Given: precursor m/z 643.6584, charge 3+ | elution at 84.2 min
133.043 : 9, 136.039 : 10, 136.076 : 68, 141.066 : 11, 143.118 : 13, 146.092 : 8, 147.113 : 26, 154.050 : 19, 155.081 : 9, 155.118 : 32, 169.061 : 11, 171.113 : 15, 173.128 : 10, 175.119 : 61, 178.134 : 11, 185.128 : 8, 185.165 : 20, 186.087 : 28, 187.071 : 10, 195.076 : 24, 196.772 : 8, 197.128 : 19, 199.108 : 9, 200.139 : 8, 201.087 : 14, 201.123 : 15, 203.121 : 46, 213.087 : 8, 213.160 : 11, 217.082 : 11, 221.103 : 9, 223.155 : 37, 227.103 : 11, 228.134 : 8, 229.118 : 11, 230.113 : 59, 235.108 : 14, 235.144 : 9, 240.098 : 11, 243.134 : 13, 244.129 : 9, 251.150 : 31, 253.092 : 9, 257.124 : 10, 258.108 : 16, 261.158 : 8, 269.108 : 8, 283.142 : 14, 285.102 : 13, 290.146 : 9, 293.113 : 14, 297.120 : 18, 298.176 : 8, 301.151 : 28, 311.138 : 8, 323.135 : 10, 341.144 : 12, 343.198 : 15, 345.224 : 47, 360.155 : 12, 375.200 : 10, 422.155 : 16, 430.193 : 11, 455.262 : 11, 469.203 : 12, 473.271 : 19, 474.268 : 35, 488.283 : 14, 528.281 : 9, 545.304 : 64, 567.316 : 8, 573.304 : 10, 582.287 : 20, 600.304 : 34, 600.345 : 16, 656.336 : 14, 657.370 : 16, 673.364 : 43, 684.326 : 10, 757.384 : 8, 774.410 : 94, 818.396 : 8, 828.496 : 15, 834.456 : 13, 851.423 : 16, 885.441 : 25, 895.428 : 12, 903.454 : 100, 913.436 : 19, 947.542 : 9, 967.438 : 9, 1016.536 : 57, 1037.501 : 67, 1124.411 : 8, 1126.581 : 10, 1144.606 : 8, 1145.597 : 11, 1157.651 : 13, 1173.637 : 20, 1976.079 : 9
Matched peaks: 143.118 int(GL-CO), 169.061 int(EG-H2O), 171.113 int(GL), 175.119 y1, 186.087 int(GQ), 187.071 int(EG), 201.087 int(AE), 213.087 b2-NH3, 228.134 int(GLG), 230.113 b2, 240.098 int(AEG-H2O), 243.134 int(LE), 257.124 int(QQ), 258.108 int(AEG), 283.142 b3-H2O, 301.151 b3, 345.224 y3, 430.193 b4, 469.203 b5-H2O, 474.268 y4, 528.281 y5-NH3, 545.304 y5, 582.287 b6-H2O, 600.304 b6, 656.336 y6-NH3, 673.364 y6, 757.384 y7-NH3, 774.410 y7, 885.441 y8-H2O, 895.428 b9-H2O, 903.454 y8, 913.436 b9, 1016.536 y9, 1126.581 y10-H2O, 1144.606 y10
Sequence: TQAEGLGQQLETQAEGIR - 99%
Modified residues: none
Monoisotopic mass: 1927.9599 Da
Precursor mass error: -3.4 ppm
Precursor neutral mass: 1927.953 Da

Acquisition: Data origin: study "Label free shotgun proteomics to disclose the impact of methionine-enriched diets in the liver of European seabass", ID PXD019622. The sample material stems from Dicentrarchus labrax. Sample conditions: material: liver; time: 85 days of feeding. Cleavage enzyme: trypsin. For these measurements the instrument was Q Exactive.